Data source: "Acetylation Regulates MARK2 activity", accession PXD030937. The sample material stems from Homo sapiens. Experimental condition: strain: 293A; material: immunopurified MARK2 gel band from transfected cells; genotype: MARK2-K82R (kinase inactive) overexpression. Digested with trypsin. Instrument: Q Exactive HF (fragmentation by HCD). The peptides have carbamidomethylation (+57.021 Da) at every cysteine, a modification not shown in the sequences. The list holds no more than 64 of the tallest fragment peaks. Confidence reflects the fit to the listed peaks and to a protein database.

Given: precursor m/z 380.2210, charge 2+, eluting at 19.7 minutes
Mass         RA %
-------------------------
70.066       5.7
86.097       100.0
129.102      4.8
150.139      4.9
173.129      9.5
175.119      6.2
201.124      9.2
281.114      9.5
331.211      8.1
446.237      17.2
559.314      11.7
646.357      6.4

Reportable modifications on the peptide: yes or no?
Yes, the peptide is modified: deamidation on N4.

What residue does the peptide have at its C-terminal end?
Arginine, written R.

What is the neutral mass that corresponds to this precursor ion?
Evaluating 2 × (m/z − 1.00728) gives 758.427 Da.

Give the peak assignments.
- 175.119: y1
- 331.211: y3
- 446.237: y4
- 559.314: y5
- 646.357: y6
- 201.124: b2
- 173.129: a2
- 86.097: imm L/I

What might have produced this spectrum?
LSLN(deam)GVR
Match confidence: 99%

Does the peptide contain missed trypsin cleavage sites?
Zero.